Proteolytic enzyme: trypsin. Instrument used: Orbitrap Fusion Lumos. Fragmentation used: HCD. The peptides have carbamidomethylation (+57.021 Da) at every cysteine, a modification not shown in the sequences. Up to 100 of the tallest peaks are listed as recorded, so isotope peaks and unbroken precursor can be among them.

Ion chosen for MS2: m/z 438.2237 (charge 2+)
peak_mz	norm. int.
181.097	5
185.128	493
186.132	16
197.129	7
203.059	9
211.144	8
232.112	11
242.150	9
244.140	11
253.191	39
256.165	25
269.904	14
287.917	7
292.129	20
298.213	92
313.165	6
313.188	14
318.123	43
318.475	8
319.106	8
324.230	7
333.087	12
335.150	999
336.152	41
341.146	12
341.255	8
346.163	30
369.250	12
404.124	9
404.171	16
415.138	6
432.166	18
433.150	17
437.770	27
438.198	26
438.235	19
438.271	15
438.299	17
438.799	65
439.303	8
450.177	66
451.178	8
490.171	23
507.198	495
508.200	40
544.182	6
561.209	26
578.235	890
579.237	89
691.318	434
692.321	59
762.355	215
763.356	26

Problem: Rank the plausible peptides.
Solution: {"LAIAGN(deam)CR": "almost certain"}

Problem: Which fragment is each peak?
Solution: {"335.150": "y2", "450.177": "y3", "507.198": "y4", "578.235": "y5", "691.318": "y6", "346.163": "y6^2", "762.355": "y7", "185.128": "b2", "298.213": "b3", "369.250": "b4", "318.123": "y2-NH3", "432.166": "y3-H2O", "433.150": "y3-NH3", "490.171": "y4-NH3", "561.209": "y5-NH3", "341.255": "a4", "242.150": "int IAG", "256.165": "int AIA", "313.188": "int AIAG", "333.087": "int GN(deam)C", "404.124": "int AGN(deam)C", "186.132": "b2 isotope", "336.152": "y2 isotope", "451.178": "y3 isotope", "508.200": "y4 isotope", "579.237": "y5 isotope", "692.321": "y6 isotope", "763.356": "y7 isotope"}

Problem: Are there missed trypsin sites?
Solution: Count: 0.

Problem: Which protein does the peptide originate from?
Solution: NADH-ubiquinone oxidoreductase 78 kDa subunit, mitochondrial (CTHT_0005960, G0RYA1, Chaetomium thermophilum), residues 79 to 86.

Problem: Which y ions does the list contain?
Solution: y2, y3, y4, y5, y6 and y7.